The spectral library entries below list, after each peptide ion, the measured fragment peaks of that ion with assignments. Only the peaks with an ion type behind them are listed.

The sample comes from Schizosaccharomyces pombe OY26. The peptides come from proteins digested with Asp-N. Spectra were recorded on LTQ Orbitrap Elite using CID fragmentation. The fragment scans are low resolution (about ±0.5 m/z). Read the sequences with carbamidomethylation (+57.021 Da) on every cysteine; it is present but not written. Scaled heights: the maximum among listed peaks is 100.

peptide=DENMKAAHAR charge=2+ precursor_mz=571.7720
175.16 : 4 "y1"
216.98 : 7 "a2"
245.00 : 16 "b2"
341.09 : 4 "b3-H2O"
359.12 : 26 "b3"
360.17 : 4 "b3 iso1"
383.26 : 21 "y3"
384.21 : 6 "y3 iso1"
392.79 : 4 "y7 2+"
449.84 : 38 "y8 2+"
454.25 : 42 "y4"
455.19 : 8 "y4 iso1"
473.10 : 4 "b4-NH3"
490.13 : 12 "b4"
505.30 : 25 "y9-H2O 2+"
514.47 : 52 "y9 2+"
525.33 : 100 "y5"
526.32 : 25 "y5 iso1"
653.46 : 57 "y6"
654.64 : 20 "y6 iso1"
689.28 : 6 "b6"
760.43 : 4 "b7"
784.32 : 16 "y7"
881.49 : 4 "y8-NH3"
898.47 : 6 "y8"
968.45 : 4 "b9"
Confidence: 0.99

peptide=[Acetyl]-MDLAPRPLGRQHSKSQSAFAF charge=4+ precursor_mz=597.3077
402.17 : 2 "b3"
638.94 : 23 "y17 3+ or b17-H2O 3+"
662.65 : 24 "y18 3+ or b18-H2O 3+"
700.51 : 18 "y19 3+"
717.64 : 33 "b19 3+"
738.69 : 84 "y20 3+"
741.43 : 100 "b20 3+"
Confidence: 0.98

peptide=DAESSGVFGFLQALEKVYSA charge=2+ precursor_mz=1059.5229
646.23 : 20 "b7"
696.44 : 10 "y6"
793.34 : 12 "b8"
840.61 : 55 "b16 2+"
890.20 : 78 "b17 2+"
971.64 : 100 "b18 2+"
979.31 : 10 "b10-H2O"
997.29 : 25 "b10"
1015.39 : 63 "b19 2+"
1110.51 : 15 "b11"
1309.73 : 13 "b13"
1310.92 : 10 "b13 iso1"
1325.75 : 11 "y12"
1422.77 : 14 "b14"
1551.73 : 21 "b15"
1778.87 : 32 "b17"
1780.01 : 20 "b17 iso1"
Confidence: 0.99